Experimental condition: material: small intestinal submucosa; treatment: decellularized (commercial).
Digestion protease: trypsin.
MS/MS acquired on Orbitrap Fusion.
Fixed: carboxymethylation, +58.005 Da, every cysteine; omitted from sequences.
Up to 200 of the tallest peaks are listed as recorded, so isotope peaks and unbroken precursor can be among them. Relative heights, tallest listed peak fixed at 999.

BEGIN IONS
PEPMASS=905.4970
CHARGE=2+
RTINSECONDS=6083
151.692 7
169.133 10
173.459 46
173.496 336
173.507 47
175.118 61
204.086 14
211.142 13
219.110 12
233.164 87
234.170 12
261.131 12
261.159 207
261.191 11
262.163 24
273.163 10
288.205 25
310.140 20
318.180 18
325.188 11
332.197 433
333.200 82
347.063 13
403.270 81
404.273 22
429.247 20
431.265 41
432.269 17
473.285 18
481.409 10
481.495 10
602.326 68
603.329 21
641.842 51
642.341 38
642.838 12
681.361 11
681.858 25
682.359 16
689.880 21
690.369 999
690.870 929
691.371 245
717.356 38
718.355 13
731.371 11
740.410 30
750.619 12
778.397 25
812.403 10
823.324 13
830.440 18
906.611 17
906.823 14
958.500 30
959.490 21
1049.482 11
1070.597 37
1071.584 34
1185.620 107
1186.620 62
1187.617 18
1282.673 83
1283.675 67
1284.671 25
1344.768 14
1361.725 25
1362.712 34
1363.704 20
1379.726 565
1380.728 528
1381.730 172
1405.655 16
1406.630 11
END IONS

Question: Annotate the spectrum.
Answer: 175.118 = y1 | 288.205 = y2 | 473.285 = y4 | 602.326 = y5 | 717.356 = y6 | 830.440 = y7 | 958.500 = y8 | 1071.584 = y9 | 1185.620 = y10 | 1282.673 = y11 | 641.842 = y11(2+) | 1379.726 = y12 | 690.369 = y12(2+) | 261.159 = b2 | 332.197 = b3 | 431.265 = b4 | 1361.725 = y12-H2O | 1362.712 = y12-NH3 | 681.361 = y12-H2O(2+) | 681.858 = y12-NH3(2+) | 233.164 = a2 | 403.270 = a4 | 318.180 = int FAV | 325.188 = int PNL | 234.170 = a2 M+1 | 262.163 = b2 M+1 | 333.200 = b3 M+1 | 404.273 = a4 M+1 | 432.269 = b4 M+1 | 603.329 = y5 M+1 | 642.341 = y11(2+) M+1 | 642.838 = y11(2+) M+2 | 682.359 = y12-NH3(2+) M+1 | 690.870 = y12(2+) M+1 | 691.371 = y12(2+) M+2 | 718.355 = y6 M+1 | 1186.620 = y10 M+1 | 1187.617 = y10 M+2 | 1283.675 = y11 M+1 | 1284.671 = y11 M+2 | 1363.704 = y12-NH3 M+1 | 1380.728 = y12 M+1 | 1381.730 = y12 M+2

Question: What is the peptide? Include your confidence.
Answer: {"LFAVPPNLQLN[Deamidated]EQGLR": "very strong"}

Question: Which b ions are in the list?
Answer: b2, b3 and b4.